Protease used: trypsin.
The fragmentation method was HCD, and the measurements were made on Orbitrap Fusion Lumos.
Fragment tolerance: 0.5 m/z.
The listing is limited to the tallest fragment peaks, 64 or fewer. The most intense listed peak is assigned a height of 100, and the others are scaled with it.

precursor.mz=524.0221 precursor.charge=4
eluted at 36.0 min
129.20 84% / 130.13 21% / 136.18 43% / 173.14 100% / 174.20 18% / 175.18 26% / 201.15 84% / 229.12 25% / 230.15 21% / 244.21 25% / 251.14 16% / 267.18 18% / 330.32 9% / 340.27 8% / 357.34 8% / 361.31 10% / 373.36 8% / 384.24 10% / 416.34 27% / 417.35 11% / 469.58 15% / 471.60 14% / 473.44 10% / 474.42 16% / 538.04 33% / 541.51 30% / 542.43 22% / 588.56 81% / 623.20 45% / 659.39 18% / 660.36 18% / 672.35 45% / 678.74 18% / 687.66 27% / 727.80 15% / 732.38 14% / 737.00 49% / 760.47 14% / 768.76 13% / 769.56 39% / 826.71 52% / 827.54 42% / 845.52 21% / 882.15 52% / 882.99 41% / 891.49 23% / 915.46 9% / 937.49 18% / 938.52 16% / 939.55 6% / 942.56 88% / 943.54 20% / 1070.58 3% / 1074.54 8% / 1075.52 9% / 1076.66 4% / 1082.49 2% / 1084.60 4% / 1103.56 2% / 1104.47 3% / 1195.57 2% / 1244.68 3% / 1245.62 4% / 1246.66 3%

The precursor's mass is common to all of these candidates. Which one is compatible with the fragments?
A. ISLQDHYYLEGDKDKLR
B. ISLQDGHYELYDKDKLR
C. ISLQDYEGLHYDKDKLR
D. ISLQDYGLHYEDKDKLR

(C)
Match counts for b and y ions: 8 for A, 11 for B, 15 for C and 9 for D.

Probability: 99%
Fragment matches: 136.18: Imm-Y, 173.14: a2, 175.18: y1, 201.15: b2, 330.32: y5 2+, 416.34: y3, 417.35: y3 isotope, 469.58: y7 2+, 538.04: y8 2+, 623.20: y10 2+, 659.39: y5, 660.36: b11 2+, 687.66: y11 2+, 768.76: y12 2+, 826.71: y13 2+, 937.49: y7, 1074.54: y8, 1244.68: y10